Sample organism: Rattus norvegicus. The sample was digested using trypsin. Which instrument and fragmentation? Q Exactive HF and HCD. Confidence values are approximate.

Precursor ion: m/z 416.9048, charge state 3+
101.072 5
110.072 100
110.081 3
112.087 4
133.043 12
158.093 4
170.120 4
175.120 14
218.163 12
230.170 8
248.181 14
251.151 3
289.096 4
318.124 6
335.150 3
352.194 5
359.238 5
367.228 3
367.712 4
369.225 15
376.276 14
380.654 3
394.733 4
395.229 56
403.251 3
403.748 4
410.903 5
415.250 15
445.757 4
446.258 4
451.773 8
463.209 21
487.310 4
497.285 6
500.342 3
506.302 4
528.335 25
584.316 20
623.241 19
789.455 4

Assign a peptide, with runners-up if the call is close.
[+229.1629]-NALHSQPPR
Match probability: 99%
Also possible: none in contention

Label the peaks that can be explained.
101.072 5 imm. Q
110.072 100 imm. H
110.081 3 unassigned
112.087 4 imm. R-NH3
133.043 12 unassigned
158.093 4 y1-NH3
170.120 4 unassigned
175.120 14 y1
218.163 12 unassigned
230.170 8 cleaved tag
248.181 14 unassigned
251.151 3 LH internal
289.096 4 unassigned
318.124 6 unassigned
335.150 3 unassigned
352.194 5 y3-NH3
359.238 5 unassigned
367.228 3 unassigned
367.712 4 b5-H2O 2+
369.225 15 y3
376.276 14 unassigned
380.654 3 unassigned
394.733 4 unassigned
395.229 56 unassigned
403.251 3 unassigned
403.748 4 unassigned
410.903 5 p-H2O 3+
415.250 15 b2
445.757 4 unassigned
446.258 4 unassigned
451.773 8 unassigned
463.209 21 unassigned
487.310 4 unassigned
497.285 6 y4
500.342 3 a3
506.302 4 unassigned
528.335 25 b3
584.316 20 y5
623.241 19 unassigned
789.455 4 unassigned

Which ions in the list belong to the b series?
b2 and b3.

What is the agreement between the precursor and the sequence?
The m/z calculates to 416.9052, so the error is -0.9 ppm.

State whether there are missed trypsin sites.
No missed sites.

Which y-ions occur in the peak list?
y1, y3, y4 and y5.